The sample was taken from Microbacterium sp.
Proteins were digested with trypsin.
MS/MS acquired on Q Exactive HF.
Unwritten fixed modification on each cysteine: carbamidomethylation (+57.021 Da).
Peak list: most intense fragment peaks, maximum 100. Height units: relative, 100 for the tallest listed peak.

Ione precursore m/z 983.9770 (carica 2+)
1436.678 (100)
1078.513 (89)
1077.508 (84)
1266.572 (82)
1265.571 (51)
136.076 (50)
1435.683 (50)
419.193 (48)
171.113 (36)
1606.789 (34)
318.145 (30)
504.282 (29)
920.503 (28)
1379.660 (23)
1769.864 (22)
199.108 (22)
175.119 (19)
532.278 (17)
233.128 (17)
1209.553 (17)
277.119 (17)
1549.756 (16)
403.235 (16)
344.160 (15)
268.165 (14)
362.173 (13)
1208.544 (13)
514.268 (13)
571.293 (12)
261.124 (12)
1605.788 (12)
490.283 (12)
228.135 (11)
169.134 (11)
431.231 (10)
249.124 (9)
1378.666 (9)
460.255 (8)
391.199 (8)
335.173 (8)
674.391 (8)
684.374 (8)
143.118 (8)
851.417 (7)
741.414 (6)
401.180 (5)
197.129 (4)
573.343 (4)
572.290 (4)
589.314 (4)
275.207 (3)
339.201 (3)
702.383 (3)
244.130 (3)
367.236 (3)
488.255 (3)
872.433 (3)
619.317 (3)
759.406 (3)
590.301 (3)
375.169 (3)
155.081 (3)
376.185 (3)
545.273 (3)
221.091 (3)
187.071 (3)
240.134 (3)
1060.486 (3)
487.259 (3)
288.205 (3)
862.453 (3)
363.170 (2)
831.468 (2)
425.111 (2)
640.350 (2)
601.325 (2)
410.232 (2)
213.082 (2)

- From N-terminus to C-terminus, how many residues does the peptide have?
  A total of 18 residues.

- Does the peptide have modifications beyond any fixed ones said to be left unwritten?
  No, none to report.

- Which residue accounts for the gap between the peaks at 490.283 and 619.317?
  Gap: 129.034 | Match: glutamate (E) | Residue mass: 129.043

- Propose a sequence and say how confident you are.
  TPYGIGLGMPETMEMALR (prob. 0.99)

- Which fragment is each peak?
  1078.513 -> y9 iso1 | 1077.508 -> y9 | 1265.571 -> y11 | 136.076 -> Y immonium | 1435.683 -> y13 | 419.193 -> b4 | 171.113 -> a2 | 318.145 -> internal-PYG | 504.282 -> a5 | 199.108 -> b2 | 175.119 -> y1 | 532.278 -> b5 | 233.128 -> internal-PY-CO | 1209.553 -> y10 iso1 | 344.160 -> b3-H2O | 362.173 -> b3 | 1208.544 -> y10 | 514.268 -> b5-H2O | 571.293 -> b6-H2O | 261.124 -> internal-PY | 1605.788 -> y15 | 490.283 -> y4 | 228.135 -> internal-GIG | 431.231 -> internal-PYGI | 1378.666 -> y12 | 391.199 -> a4 | 674.391 -> a7 | 684.374 -> b7-H2O | 851.417 -> y7 | 401.180 -> b4-H2O | 702.383 -> b7 | 488.255 -> internal-PYGIG | 872.433 -> b9-H2O | 619.317 -> y5 | 759.406 -> b8 | 221.091 -> internal-YG | 1060.486 -> y9-NH3 | 288.205 -> y2

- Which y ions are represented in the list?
  y1, y2, y4, y5, y7, y9, y10, y11, y12, y13 and y15.

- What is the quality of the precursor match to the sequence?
  Calculation gives m/z 983.9754, hence an error of +1.6 ppm.

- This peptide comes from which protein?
  F420-0--gamma-glutamyl ligase (RSA3_13130, A0A147F5J5, Microbacterium testaceum), residues 90 to 107 (shared; other genes: 5).

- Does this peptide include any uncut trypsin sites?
  No, none.